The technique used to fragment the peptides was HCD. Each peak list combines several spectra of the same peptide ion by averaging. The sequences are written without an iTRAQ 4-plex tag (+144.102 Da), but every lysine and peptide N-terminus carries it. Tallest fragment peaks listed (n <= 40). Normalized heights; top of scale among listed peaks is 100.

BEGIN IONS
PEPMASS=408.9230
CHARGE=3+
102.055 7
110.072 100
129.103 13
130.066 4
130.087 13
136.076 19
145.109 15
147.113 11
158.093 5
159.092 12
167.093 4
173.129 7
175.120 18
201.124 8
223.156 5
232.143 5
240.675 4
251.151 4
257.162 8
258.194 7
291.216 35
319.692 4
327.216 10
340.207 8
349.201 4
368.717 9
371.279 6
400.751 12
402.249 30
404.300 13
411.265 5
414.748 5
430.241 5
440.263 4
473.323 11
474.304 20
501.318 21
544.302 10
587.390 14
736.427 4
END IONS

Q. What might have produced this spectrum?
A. SLGVHISIVR
Posterior probability: 0.99

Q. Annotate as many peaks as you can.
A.
ion	m/z
imm. H	110.072
whole tag	145.109
y1-NH3	158.093
internal IS-CO	173.129
y1	175.120
internal IS	201.124
internal HI-CO	223.156
b1	232.143
internal HI	251.151
y2-NH3	257.162
b5^2+	319.692
b2-H2O	327.216
b3	402.249
a4	473.323
y4	474.304
b4	501.318
y5	587.390

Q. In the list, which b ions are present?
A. b1, b3, b4 and b5.

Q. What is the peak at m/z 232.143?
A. The ion b1 accounts for m/z 232.143: the first residue (S), charge 1+.

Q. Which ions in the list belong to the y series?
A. y1, y4 and y5.